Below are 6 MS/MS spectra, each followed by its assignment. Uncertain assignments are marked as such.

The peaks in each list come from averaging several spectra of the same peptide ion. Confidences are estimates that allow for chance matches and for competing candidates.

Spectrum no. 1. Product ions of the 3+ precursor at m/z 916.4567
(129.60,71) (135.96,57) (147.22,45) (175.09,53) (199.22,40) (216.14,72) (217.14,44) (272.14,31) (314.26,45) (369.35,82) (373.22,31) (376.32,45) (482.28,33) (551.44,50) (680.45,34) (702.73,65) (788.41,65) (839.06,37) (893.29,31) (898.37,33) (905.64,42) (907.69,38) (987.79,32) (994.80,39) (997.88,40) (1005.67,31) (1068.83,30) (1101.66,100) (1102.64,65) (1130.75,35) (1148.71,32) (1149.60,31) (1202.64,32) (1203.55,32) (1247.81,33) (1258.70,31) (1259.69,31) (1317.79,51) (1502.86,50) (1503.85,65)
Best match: ISSPPVVGSC[Carbamidomethyl]LYGIDTPSEGELISNR
Match confidence: fairly high
Also possible: -
Mods: carbamidomethylation on C10
Intensity explained: 26%
Order taken from the database: I1-P5, G8-D15, P17-E19, G20-I23, S24-N25
Fragment matches: y1 = 175.09 | y3 = 376.32 | y7 = 788.41 | y10 = 1101.66 | y10^2 = 551.44 | y11 = 1202.64 | b5 = 482.28 | b7 = 680.45 | y10 isotope = 1102.64

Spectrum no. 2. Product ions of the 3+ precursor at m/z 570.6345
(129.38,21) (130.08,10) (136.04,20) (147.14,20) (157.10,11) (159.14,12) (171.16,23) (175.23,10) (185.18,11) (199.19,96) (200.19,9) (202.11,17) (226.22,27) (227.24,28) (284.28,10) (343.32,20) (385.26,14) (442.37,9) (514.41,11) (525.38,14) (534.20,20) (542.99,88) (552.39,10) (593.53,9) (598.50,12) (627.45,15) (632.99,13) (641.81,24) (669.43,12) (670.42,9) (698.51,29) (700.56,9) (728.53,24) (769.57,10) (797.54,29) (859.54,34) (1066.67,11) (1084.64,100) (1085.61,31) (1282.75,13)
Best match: IISNPTPQMTLETHK
Match confidence: high
Also possible: -
Mods: none
Intensity explained: 63%
Order taken from the database: S3-N4, P7-Q8
Fragment matches: y1 = 147.14 | y2 = 284.28 | y3 = 385.26 | y4 = 514.41 | y5 = 627.45 | y6 = 728.53 | y7 = 859.54 | y9 = 1084.64 | y9^2 = 542.99 | y10^2 = 593.53 | y11 = 1282.75 | y11^2 = 641.81 | b2 = 227.24 | b5 = 525.38 | y1-NH3 = 130.08 | y11-H2O^2 = 632.99 | a2 = 199.19 | y9-H2O or b10-NH3 = 1066.67 | y9 isotope = 1085.61

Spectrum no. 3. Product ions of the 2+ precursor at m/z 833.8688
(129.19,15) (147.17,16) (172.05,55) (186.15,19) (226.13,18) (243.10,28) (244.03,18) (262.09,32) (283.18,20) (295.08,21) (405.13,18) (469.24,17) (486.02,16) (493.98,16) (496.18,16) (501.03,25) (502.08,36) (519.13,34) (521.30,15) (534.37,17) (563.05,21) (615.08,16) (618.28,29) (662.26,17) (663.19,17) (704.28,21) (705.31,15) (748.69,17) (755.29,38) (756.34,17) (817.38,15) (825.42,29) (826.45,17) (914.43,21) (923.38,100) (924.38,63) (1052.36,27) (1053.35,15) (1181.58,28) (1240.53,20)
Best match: GNANEEEPAHVQEDK
Match confidence: high
Also possible: -
Mods: none
Intensity explained: 55%
Order taken from the database: G1-N2, N4-E5, P8-A9, Q12-E13
Fragment matches: y1 = 147.17 | y2 = 262.09 | y4 = 519.13 | y5 = 618.28 | y6 = 755.29 | y8 = 923.38 | y9 = 1052.36 | y10 = 1181.58 | b2 = 172.05 | b3 = 243.10 | b5 = 486.02 | b6 = 615.08 | b3-NH3 = 226.13 | b5-NH3 = 469.24 | y6 isotope = 756.34 | y8 isotope = 924.38 | y9 isotope = 1053.35

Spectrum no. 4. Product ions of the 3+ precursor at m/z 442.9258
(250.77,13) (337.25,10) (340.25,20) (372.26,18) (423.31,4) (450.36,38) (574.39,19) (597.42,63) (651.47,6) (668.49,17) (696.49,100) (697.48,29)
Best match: KPLEEVIQAATK
Match confidence: low
Also possible: -
Fragment matches: b5 = 597.42 | b6 = 696.49 | y4-H2O = 372.26 | b4-H2O = 450.36 | b6 isotope = 697.48

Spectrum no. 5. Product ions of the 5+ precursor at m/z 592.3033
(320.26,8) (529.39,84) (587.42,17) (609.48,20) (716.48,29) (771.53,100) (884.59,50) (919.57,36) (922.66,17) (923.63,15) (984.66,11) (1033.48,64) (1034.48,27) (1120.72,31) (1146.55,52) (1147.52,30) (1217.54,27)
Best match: IDMGC[Carbamidomethyl]HIDGFIAVVAHTHVIANGPVTGR
Match confidence: low
Also possible: -
Fragment matches: y5 = 529.39 | y8 = 771.53 | y9 = 884.59 | y11 = 1120.72 | b10 = 1146.55 | b17^2 = 919.57 | b27-H2O^3 = 922.66 | b10 isotope = 1147.52

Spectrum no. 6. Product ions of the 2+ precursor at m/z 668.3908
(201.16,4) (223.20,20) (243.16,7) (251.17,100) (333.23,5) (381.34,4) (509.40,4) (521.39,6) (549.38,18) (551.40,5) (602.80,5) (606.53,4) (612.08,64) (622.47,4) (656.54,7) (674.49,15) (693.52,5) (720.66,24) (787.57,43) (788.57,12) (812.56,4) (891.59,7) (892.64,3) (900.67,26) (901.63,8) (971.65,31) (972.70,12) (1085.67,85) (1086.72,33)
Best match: IHNAILQTIAGGK
Match confidence: high
Also possible: -
Mods: none
Intensity explained: 88%
Order taken from the database: Q7-T8, I9-K13
Fragment matches: y7 = 674.49 | y8 = 787.57 | y9 = 900.67 | y10 = 971.65 | y11 = 1085.67 | y12^2 = 612.08 | b2 = 251.17 | b5 = 549.38 | b8 = 891.59 | y3-H2O = 243.16 | y7-H2O = 656.54 | a2 = 223.20 | a5 = 521.39 | y8 isotope = 788.57 | b8 isotope = 892.64 | y9 isotope = 901.63 | y10 isotope = 972.70 | y11 isotope = 1086.72

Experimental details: Biological source: Zea mays. Fragmentation was carried out by HCD. Expect fragment mass errors of up to 0.5 m/z.